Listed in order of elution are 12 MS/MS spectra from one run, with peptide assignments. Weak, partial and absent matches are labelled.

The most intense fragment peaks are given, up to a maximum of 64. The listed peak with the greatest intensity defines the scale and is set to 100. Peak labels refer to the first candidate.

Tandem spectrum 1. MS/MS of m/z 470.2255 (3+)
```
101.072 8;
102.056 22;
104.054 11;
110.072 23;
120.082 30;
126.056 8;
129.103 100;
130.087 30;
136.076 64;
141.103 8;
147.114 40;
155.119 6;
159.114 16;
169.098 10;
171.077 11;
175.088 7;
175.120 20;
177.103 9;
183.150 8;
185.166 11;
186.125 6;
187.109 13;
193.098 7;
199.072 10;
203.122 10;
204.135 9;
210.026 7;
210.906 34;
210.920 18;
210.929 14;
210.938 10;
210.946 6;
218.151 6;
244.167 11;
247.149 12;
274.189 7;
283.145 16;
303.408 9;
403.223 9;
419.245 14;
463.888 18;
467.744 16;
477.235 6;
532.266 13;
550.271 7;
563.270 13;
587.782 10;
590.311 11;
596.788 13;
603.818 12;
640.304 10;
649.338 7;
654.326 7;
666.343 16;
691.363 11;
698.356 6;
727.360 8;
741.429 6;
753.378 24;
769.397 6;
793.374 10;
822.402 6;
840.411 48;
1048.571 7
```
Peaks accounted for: 175.120 y_1 +R, 419.245 y_3 +LM, 649.338 y_5 +TE, 403.223 y_6²⁺ +R, 467.744 y_7²⁺ +E, 532.266 y_8²⁺ +E, 596.788 y_9²⁺ +E, 640.304 y_10²⁺ +S, 587.782 y_9-H2O²⁺, 199.072 b_2-NH3, 101.072 a_1, 463.888 precursor-H2O³⁺, 102.056 imm. E, 104.054 imm. M
Suggested sequence: QSEEERTELMR with an M+1 precursor
Match confidence: 98%
Close rivals: none close
Chemical formula: C55H94N18O23S; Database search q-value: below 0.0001; Protein: Small ribosomal subunit protein mS26 (mRpS26, Q9VVN2); Taxon: Drosophila melanogaster; Precursor neutral mass: 1407.655 Da (M+1 peak); Order not fixed by the main ion series: T7-E8, L9-M10

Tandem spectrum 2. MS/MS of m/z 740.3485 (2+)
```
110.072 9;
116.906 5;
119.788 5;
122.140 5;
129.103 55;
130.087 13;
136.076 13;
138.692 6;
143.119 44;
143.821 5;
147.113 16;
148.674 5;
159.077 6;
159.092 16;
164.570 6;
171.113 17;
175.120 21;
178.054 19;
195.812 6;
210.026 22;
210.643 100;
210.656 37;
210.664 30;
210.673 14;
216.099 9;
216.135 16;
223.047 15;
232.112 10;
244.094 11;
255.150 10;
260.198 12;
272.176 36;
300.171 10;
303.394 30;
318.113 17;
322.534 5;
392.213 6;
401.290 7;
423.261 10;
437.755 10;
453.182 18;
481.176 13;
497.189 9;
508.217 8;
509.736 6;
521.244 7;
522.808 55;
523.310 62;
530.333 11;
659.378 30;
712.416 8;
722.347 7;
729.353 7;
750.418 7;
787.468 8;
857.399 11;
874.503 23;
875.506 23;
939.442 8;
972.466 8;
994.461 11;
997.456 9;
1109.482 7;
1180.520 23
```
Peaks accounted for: 147.113 y_1 +K, 392.213 y_4 +SGT, 857.399 y_8, 994.461 y_9 +H, 1109.482 y_10 +D, 1180.520 y_11 +A, 300.171 b_2 +WI, 129.103 y_1-H2O, 130.087 y_1-NH3, 272.176 a_2, 110.072 imm. H, 159.092 imm. W
Suggested sequence: WIADHSENLSGTK and a sodium ion in place of a proton (+21.982 Da), position not fixed by the fragments
Match confidence: 40%
Close rivals: something else - 60%
Precursor neutral mass: 1478.682 Da

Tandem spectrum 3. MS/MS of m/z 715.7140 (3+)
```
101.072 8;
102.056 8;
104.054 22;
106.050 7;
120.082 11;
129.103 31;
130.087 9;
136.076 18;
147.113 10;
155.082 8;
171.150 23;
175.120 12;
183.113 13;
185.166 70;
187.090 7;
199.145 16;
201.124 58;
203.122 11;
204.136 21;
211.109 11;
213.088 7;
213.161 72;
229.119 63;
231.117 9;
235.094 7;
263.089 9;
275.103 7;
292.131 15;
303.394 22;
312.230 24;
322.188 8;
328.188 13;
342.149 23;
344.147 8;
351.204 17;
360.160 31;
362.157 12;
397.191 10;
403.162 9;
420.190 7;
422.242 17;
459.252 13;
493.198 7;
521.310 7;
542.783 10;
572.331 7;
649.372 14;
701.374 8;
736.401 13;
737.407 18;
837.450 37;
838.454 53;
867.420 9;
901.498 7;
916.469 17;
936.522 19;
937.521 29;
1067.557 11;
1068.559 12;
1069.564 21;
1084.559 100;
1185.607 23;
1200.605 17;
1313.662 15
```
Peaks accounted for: 175.120 y_1 +R, 322.188 y_2 +F, 459.252 y_3 +H, 572.331 y_4 +L, 701.374 y_5 +E, 916.469 y_7 +SQ, 1084.559 y_9 +PA, 542.783 y_9²⁺, 1185.607 y_10 +T, 1313.662 y_11 +Q, 867.420 y_14²⁺ +EYQ, 213.161 b_2 +LV, 312.230 b_3 +V, 185.166 a_2, 328.188 VVE internal, 420.190 YQQ internal, 101.072 imm. Q, 102.056 imm. E, 120.082 imm. F, 136.076 imm. Y
Suggested sequence: LVVVEYQQTPASQELHFR with an M+1 precursor
Match confidence: 99%
Close rivals: none close
Chemical formula: C97H150N26O29; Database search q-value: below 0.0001; Protein: Beta-galactosidase (Ect3, Q9VGE7); Taxon: Drosophila melanogaster; Precursor neutral mass: 2144.120 Da (M+1 peak); Order not fixed by the main ion series: L1-V2, E5-Q7, P10-A11, S12-Q13

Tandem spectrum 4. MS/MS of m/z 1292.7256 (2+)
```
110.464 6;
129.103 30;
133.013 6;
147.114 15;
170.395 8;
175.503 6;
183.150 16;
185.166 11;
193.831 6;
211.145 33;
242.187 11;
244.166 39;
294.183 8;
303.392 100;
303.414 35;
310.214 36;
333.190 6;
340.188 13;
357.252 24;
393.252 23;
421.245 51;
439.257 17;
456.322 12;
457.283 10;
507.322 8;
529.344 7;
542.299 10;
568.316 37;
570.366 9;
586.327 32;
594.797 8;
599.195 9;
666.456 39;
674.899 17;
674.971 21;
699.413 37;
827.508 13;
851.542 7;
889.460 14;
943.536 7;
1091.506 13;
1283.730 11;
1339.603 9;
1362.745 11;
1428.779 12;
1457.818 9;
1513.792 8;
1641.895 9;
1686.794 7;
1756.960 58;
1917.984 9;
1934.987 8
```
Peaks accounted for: 147.114 y_1 +K, 244.166 y_2 +P, 357.252 y_3 +L, 456.322 y_4 +V, 666.456 y_6 +PI, 851.542 y_8 +GQ, 1756.960 y_16, 340.188 b_3 +EPL, 439.257 b_4 +V, 586.327 b_5 +F, 699.413 b_6 +L, 827.508 b_7 +K, 1362.745 b_12, 129.103 y_1-H2O, 1641.895 y_15-H2O, 421.245 b_4-H2O, 568.316 b_5-H2O, 1457.818 b_13-H2O, 1283.730 precursor-NH3²⁺, 183.150 PL-CO internal, 211.145 PL internal, 242.187 LK internal, 310.214 PLV internal, 457.283 PLVF internal, 570.366 PLVFL internal
Suggested sequence: EPLVFLKPTSSYLQEGQPIVLPK with an M+1 precursor
Match confidence: 90%
Close rivals: none close
Chemical formula: C122H195N27O34; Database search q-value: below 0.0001; Precursor neutral mass: 2583.437 Da (M+1 peak); Order not fixed by the main ion series: E1-L3, P8-Y12, L13-E15, G16-Q17, P18-I19

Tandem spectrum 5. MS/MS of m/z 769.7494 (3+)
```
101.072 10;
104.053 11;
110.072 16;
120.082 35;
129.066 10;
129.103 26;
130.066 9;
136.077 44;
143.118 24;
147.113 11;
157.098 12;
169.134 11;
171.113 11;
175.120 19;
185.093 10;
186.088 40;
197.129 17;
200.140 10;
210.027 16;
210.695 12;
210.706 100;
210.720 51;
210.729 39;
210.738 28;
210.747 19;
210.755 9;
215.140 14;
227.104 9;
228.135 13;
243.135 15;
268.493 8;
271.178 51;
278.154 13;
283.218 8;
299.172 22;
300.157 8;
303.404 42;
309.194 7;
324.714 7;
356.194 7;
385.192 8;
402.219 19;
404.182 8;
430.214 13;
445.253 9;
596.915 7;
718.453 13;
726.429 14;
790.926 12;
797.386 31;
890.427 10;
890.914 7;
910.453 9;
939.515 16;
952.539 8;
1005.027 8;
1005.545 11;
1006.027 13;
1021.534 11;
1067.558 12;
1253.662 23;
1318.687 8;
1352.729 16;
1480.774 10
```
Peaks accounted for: 147.113 y_1 +K, 278.154 y_2 +M, 952.539 y_8, 1067.558 y_9 +D, 1253.662 y_11 +SV, 1352.729 y_12 +V, 939.515 y_18²⁺, 1005.027 y_19²⁺ +M, 129.066 b_2 +GA, 186.088 b_3 +G, 299.172 b_4 +L, 430.214 b_5 +M, 129.103 y_1-H2O, 101.072 a_2, 271.178 a_4, 402.219 a_5, 104.053 imm. M, 136.077 imm. Y
Suggested sequence: GAGLMGAGIVQVSVDKGYQVVMK
Match confidence: 99%
Close rivals: none close
Chemical formula: C101H171N27O30S2; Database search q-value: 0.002; Protein: Trifunctional enzyme subunit alpha, mitochondrial (Mtpalpha, Q9V397); Taxon: Drosophila melanogaster; Precursor neutral mass: 2306.226 Da; Peptide ends: one end was not made by the enzyme; Order not fixed by the main ion series: G1-A2, G6-Q11, S13-V14, K16-V21

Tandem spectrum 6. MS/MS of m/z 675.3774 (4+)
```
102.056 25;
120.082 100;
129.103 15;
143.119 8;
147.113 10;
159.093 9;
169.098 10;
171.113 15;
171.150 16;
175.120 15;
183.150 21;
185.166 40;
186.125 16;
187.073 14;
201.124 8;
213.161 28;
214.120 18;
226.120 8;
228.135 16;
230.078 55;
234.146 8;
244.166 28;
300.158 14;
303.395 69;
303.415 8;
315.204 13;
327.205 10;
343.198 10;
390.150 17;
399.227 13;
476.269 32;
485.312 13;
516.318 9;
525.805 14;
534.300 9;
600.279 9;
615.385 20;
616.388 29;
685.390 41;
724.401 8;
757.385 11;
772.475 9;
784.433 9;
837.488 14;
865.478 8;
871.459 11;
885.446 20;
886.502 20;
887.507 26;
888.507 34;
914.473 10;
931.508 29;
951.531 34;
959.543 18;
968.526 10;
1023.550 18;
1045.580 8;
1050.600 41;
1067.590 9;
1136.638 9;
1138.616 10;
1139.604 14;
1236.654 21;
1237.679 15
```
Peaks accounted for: 147.113 y_1 +K, 244.166 y_2 +P, 315.204 y_3 +A, 485.312 y_5 +GI, 784.433 y_8 +NNA, 931.508 y_9 +F, 213.161 b_2 +LV, 399.227 b_4 +AD, 129.103 y_1-H2O, 914.473 y_9-NH3, 185.166 a_2, 300.158 ADI internal, 327.205 LNV internal, 102.056 imm. E, 120.082 imm. F
Suggested sequence: LVADIEGVTKDQGLNVLFNNAGIAPK with an M+2 precursor
Match confidence: 85%
Close rivals: something else - 15%
Chemical formula: C120H198N32O38; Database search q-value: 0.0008; Protein: LD36273p (sni, Q9W3H4); Taxon: Drosophila melanogaster; Precursor neutral mass: 2697.480 Da (M+2 peak); Order not fixed by the main ion series: L1-V2, A3-D4, I5-L17, N19-A21, G22-I23

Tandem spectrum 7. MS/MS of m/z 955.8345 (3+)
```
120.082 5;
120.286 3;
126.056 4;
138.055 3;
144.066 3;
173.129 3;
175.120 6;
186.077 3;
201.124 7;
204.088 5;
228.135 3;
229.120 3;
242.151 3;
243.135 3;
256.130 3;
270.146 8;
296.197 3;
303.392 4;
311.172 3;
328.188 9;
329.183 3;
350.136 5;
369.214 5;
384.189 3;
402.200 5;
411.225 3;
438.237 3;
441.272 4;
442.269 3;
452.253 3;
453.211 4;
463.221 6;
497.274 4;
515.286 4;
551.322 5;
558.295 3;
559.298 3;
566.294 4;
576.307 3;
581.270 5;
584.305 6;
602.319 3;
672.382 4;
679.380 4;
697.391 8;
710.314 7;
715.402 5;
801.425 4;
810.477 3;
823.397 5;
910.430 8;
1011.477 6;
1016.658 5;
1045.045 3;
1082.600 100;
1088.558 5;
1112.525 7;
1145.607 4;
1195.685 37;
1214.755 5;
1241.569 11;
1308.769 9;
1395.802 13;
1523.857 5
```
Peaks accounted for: 175.120 y_1 +R, 453.211 y_3 +YD, 581.270 y_4 +Q, 710.314 y_5 +E, 823.397 y_6 +L, 910.430 y_7 +S, 1011.477 y_8 +T, 1112.525 y_9 +T, 1241.569 y_10 +E, 229.120 b_2 +LD, 328.188 b_3 +V, 441.272 b_4 +L, 201.124 a_2
Suggested sequence: LDVLVNNAGIIETGTIETTSLEQYDR with an M+1 precursor
Match confidence: 90%
Close rivals: none close
Chemical formula: C123H202N32O46; Precursor neutral mass: 2864.482 Da (M+1 peak); Order not fixed by the main ion series: L1-D2, V5-I16, Y24-D25

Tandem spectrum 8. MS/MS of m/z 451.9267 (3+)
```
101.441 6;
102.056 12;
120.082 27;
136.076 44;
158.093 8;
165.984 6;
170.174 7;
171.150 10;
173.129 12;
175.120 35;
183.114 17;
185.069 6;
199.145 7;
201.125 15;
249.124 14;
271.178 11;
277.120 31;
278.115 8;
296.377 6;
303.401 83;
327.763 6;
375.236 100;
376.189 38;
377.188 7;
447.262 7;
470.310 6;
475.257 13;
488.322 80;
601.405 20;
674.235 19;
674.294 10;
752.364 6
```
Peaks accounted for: 175.120 y_1 +R, 375.236 y_3 +SL, 488.322 y_4 +L, 601.405 y_5 +L, 277.120 b_2 +FE, 376.189 b_3 +V, 475.257 b_4 +V, 752.364 b_6 +YN, 158.093 y_1-NH3, 271.178 y_2-NH3, 470.310 y_4-H2O, 249.124 a_2, 447.262 a_4, 171.150 VV-CO internal, 173.129 LS-CO internal, 183.114 LS-H2O internal, 199.145 VV internal, 201.125 LS internal, 278.115 YN internal, 102.056 imm. E, 120.082 imm. F, 136.076 imm. Y
Suggested sequence: FEVVYNLLSLR with an M+1 precursor
Match confidence: 99%
Close rivals: none close
Chemical formula: C64H101N15O17; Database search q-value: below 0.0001; Protein: NADH dehydrogenase [ubiquinone] iron-sulfur protein 3, mitochondrial (ND-30, Q9VZU4); Taxon: Drosophila melanogaster; Precursor neutral mass: 1352.758 Da (M+1 peak); Order not fixed by the main ion series: F1-E2, Y5-N6, S9-L10

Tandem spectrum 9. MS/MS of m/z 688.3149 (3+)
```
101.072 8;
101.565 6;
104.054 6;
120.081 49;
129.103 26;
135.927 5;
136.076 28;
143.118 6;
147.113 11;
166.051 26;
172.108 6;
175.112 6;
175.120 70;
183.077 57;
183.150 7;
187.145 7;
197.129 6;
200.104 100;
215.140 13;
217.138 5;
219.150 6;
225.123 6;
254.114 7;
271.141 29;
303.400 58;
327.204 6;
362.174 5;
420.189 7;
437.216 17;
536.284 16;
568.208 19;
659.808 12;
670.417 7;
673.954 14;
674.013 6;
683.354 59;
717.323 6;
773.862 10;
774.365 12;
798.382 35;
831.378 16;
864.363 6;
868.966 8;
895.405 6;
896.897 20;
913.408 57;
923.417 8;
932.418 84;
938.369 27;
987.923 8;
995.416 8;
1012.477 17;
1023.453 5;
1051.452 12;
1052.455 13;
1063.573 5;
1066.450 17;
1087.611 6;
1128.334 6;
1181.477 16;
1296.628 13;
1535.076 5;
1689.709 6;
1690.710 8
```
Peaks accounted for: 175.120 y_1 +R, 437.216 y_3 +FD, 536.284 y_4 +V, 683.354 y_5 +F, 798.382 y_6 +D, 913.408 y_7 +D, 1012.477 y_8 +V, 1296.628 y_11 +GNL, 717.323 y_12²⁺ +D[Cation:Na], 773.862 y_13²⁺ +L, 831.378 y_14²⁺ +D, 896.897 y_15²⁺ +M, 932.418 y_16²⁺ +A, 200.104 b_2 +AQ, 271.141 b_3 +A, 938.369 b_9, 1051.452 b_10 +L, 420.189 y_3-NH3, 895.405 y_7-H2O, 923.417 y_16-H2O²⁺, 183.077 b_2-NH3, 254.114 b_3-NH3, 172.108 a_2, 1023.453 a_10, 327.204 NLV internal, 362.174 DFV internal, 101.072 imm. Q, 104.054 imm. M, 120.081 imm. F, 774.365 y_13²⁺ M+1, 1052.455 b_10 M+1
Suggested sequence: AQAMDLDGNLVDDFVFDR with a sodium ion in place of a proton (+21.982 Da) (unlocalised)
Match confidence: 90%
Close rivals: none close
Protein: L-2-hydroxyglutarate dehydrogenase, mitochondrial (L2HGDH, Q9VJ28); Taxon: Drosophila melanogaster; Precursor neutral mass: 2061.923 Da

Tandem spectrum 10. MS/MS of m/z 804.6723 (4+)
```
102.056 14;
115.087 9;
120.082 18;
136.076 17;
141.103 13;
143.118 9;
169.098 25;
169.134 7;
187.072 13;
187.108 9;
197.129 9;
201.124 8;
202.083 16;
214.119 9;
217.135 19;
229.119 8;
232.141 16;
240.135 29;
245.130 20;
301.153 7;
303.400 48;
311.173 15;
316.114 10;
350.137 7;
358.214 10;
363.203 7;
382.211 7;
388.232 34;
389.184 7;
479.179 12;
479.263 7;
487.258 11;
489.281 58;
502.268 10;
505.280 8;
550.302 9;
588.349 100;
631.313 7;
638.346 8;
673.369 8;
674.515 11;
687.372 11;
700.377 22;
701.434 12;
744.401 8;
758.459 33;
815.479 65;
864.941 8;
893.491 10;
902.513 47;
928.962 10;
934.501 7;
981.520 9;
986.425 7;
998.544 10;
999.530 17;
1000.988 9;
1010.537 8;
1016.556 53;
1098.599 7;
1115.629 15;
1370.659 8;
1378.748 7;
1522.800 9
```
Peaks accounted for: 232.141 y_2 +GR, 388.232 y_4 +GV, 489.281 y_5 +T, 588.349 y_6 +V, 701.434 y_7 +I, 758.459 y_8 +G, 815.479 y_9 +G, 902.513 y_10 +S, 1016.556 y_11 +N, 1115.629 y_12 +V, 389.184 b_4, 502.268 b_5 +L, 631.313 b_6 +E, 744.401 b_7 +L, 1522.800 b_15, 1000.988 b_19²⁺, 998.544 y_11-H2O, 999.530 y_11-NH3, 1098.599 y_12-NH3, 214.119 a_3, 187.072 GE internal, 201.124 LS internal, 202.083 NS internal, 217.135 PF-CO internal, 229.119 EV internal, 245.130 PF internal, 301.153 VNS internal, 316.114 GEE internal, 350.137 YGE internal, 358.214 PFL internal, 479.179 YGEE internal, 487.258 PFLE internal, 687.372 PFLELS internal, 102.056 imm. E, 120.082 imm. F, 136.076 imm. Y
Suggested sequence: GSPFLELSALAGHELYGEEVVNSGGIVTGVGR with an M+1 precursor
Match confidence: 99%
Close rivals: none close
Chemical formula: C142H224N38O47; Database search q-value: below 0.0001; Protein: Probable methylcrotonoyl-CoA carboxylase beta chain, mitochondrial (Mccc2, Q9V9A7); Taxon: Drosophila melanogaster; Precursor neutral mass: 3214.660 Da (M+1 peak); Order not fixed by the main ion series: G1-F4, S8-L15, Y16-E19, G29-V30, G31-R32

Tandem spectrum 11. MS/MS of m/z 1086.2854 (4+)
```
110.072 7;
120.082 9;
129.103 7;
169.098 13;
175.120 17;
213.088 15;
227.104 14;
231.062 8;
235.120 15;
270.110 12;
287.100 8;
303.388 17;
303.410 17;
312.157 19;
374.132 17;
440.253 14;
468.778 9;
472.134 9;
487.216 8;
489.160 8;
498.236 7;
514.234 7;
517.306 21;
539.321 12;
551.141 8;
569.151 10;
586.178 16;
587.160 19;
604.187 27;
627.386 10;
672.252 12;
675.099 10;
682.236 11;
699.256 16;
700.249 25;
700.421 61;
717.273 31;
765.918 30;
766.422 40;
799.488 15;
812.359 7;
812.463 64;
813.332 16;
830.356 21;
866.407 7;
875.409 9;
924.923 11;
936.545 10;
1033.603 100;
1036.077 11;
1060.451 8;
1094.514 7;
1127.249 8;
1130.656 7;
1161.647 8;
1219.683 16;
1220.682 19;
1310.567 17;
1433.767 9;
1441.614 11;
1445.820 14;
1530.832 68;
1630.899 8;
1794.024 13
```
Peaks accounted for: 175.120 y_1 +R, 700.421 y_6, 799.488 y_7 +V, 936.545 y_8 +H, 468.778 y_8²⁺, 1033.603 y_9 +P, 517.306 y_9²⁺, 1219.683 y_10 +W, 440.253 y_11³⁺ +V, 1433.767 y_12 +D, 1530.832 y_13 +P, 765.918 y_13²⁺, 231.062 b_2 +DD, 489.160 b_5 +SNG, 604.187 b_6 +D, 717.273 b_7 +I, 830.356 b_8 +I, 472.134 b_5-NH3, 586.178 b_6-H2O, 587.160 b_6-NH3, 699.256 b_7-H2O, 700.249 b_7-NH3, 813.332 b_8-NH3, 169.098 PA internal, 213.088 PD internal, 235.120 PH internal, 270.110 GPD internal, 287.100 NGD internal, 312.157 VPD internal, 374.132 DSNG internal, 498.236 PDVW internal, 539.321 PATVAV internal, 110.072 imm. H, 766.422 y_13²⁺ M+1, 1220.682 y_10 M+1
Suggested sequence: DDSNGDIIMGPDLMSDQDTHLPATVAVPDVWPHVPLLAMR with an M+3 precursor
Match confidence: 90%
Close rivals: none close
Chemical formula: C189H296N50O61S3; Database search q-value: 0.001; Protein: Lon protease homolog, mitochondrial (Lon, Q7KUT2); Taxon: Drosophila melanogaster; Precursor neutral mass: 4341.112 Da (M+3 peak); Order not fixed by the main ion series: S3-G5, M9-V27, P35-M39

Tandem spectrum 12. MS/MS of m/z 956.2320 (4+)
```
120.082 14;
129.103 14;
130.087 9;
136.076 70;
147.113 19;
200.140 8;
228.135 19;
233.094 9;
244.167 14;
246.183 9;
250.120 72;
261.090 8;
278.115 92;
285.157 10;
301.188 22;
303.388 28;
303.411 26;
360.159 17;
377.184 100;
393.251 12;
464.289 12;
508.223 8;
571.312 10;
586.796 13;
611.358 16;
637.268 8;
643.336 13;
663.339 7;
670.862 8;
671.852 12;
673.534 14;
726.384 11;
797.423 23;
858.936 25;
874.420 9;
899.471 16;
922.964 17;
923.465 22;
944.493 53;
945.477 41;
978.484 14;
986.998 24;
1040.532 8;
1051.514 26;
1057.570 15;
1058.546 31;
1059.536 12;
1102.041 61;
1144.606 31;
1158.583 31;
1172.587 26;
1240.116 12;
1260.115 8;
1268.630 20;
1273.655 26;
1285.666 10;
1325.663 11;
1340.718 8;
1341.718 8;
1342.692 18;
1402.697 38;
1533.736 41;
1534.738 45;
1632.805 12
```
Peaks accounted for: 147.113 y_1 +K, 244.167 y_2 +P, 301.188 y_3 +G, 899.471 y_8, 1340.718 y_11 +WVR, 670.862 y_11²⁺, 858.936 y_14²⁺ +FND, 922.964 y_15²⁺ +Q, 986.998 y_16²⁺ +Q, 1051.514 y_17²⁺ +E, 1102.041 y_18²⁺ +T, 1158.583 y_19²⁺ +L, 1240.116 y_20²⁺ +Y, 1268.630 y_21²⁺ +G, 874.420 b_8, 1058.546 b_10 +AI, 1172.587 b_11 +N, 586.796 b_11²⁺, 1285.666 b_12 +L, 643.336 b_12²⁺, 1342.692 b_13 +G, 671.852 b_13²⁺, 129.103 y_1-H2O, 130.087 y_1-NH3, 978.484 y_16-NH3²⁺, 1260.115 y_21-NH3²⁺, 1040.532 b_10-H2O, 1325.663 b_13-NH3, 663.339 b_13-NH3²⁺, 285.157 NLG internal, 120.082 imm. F, 136.076 imm. Y, 923.465 y_15²⁺ M+1, 1341.718 y_11 M+1
Suggested sequence: N[Deamidated]GTTLKEEAINLGYLTEQQFNDWVRPEQMLGPK with an M+1 precursor
Match confidence: 90%
Close rivals: none close
Chemical formula: C169H262N44O55S; Protein: fumarate hydratase (Fum1, Q8SXM1); Taxon: Drosophila melanogaster; Precursor neutral mass: 3820.899 Da (M+1 peak); Order not fixed by the main ion series: N1-E8, A9-I10, F20-D22, W23-R25, P26-L30

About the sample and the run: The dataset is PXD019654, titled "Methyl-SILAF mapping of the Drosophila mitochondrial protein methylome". Biological source: Drosophila melanogaster. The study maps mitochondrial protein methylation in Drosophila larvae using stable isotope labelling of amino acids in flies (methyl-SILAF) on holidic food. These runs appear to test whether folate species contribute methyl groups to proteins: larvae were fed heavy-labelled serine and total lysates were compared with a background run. The digest was prepared with trypsin. Fragmentation by HCD.